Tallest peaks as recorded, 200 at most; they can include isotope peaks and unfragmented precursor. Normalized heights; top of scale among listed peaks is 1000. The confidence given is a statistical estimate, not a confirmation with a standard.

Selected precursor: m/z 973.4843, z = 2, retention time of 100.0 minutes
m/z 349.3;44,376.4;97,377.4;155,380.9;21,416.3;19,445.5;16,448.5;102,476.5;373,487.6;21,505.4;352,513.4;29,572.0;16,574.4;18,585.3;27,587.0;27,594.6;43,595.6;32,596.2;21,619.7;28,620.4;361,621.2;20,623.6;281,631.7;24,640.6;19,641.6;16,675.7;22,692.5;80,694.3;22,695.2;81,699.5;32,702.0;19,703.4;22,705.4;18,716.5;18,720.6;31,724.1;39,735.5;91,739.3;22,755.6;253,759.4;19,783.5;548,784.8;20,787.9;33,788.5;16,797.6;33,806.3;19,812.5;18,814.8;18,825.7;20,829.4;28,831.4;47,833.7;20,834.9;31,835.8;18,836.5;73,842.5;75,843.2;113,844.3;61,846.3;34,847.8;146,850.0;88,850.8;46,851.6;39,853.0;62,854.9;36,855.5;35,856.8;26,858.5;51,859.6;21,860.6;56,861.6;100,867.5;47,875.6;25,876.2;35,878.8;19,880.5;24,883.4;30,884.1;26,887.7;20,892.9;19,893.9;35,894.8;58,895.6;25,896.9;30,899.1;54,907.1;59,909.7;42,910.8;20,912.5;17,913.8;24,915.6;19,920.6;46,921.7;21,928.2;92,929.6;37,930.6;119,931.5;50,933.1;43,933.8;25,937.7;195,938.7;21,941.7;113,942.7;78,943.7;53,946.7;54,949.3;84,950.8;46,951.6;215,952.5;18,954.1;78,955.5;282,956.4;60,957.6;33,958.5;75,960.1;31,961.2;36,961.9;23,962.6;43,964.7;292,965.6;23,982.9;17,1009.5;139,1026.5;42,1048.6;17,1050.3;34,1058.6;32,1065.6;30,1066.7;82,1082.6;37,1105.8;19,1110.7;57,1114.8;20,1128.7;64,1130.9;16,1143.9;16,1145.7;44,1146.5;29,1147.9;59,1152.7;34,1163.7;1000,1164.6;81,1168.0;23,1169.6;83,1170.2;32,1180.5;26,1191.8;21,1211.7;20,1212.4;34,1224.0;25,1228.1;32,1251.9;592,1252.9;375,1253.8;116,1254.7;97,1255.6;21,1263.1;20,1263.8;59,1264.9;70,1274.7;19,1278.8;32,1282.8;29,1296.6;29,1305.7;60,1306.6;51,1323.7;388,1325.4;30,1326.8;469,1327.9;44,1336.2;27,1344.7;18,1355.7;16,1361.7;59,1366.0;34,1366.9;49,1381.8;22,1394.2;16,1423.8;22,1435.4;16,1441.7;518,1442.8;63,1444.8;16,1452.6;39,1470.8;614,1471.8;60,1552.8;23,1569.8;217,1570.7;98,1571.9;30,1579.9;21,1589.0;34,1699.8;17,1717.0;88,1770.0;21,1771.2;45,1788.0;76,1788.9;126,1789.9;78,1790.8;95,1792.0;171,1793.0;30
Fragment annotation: 376.4 (y1) | 505.4 (y2) | 620.4 (y3) | 735.5 (y4) | 836.5 (y5) | 937.7 (y6) | 1066.7 (y7) | 1163.7 (y8) | 1323.7 (y9) | 1470.8 (y10) | 1569.8 (y11) | 377.4 (b1) | 476.5 (b2) | 623.6 (b3) | 783.5 (b4) | 880.5 (b5) | 1009.5 (b6) | 1110.7 (b7) | 1211.7 (b8) | 1326.8 (b9) | 1441.7 (b10) | 1145.7 (y8-H2O) | 1305.7 (y9-H2O) | 1423.8 (b10-H2O) | 349.3 (a1) | 448.5 (a2) | 755.6 (a4) | 964.7 (prec-H2O²⁺) | 938.7 (y6 13C) | 1146.5 (y8-H2O 13C) | 1164.6 (y8 13C) | 1327.9 (b9 13C) | 1442.8 (b10 13C) | 1471.8 (y10 13C)
First choice: [TMT6plex]-FVFC[Carbamidomethyl]PETTDDEK[TMT6plex]
Certainty: secure, 99%
Modifications: a TMT 6/10/11-plex tag on the N-terminus, carbamidomethylation on C4 and a TMT 6/10/11-plex tag on K12
Molecular formula: C81[13C]8H134N16[15N]2O28S
Precursor mass error: -0.2 ppm
Share of listed intensity explained: 47%
Organism: Mus musculus

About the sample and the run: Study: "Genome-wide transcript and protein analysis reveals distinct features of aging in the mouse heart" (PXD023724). Species: Mus musculus. Cross-sectional aging study of hearts from genetically diverse Diversity Outbred mice at 6, 12 and 18 months of age, combining transcriptome and TMT proteome data to find age-related changes and genetic loci modulating them. Ten mice of mixed age and sex were labelled per TMT 10-plex batch, and each batch was fractionated. Recorded for this sample: strain: Diversity Outbred; material: heart; mixed in run: 10 mice of ages 6, 12 and 18 months, both sexes. The protein sample was treated with trypsin for digestion. Fragmentation was carried out by CID, with Orbitrap Fusion as the instrument. Expect fragment mass errors of up to 0.5 m/z.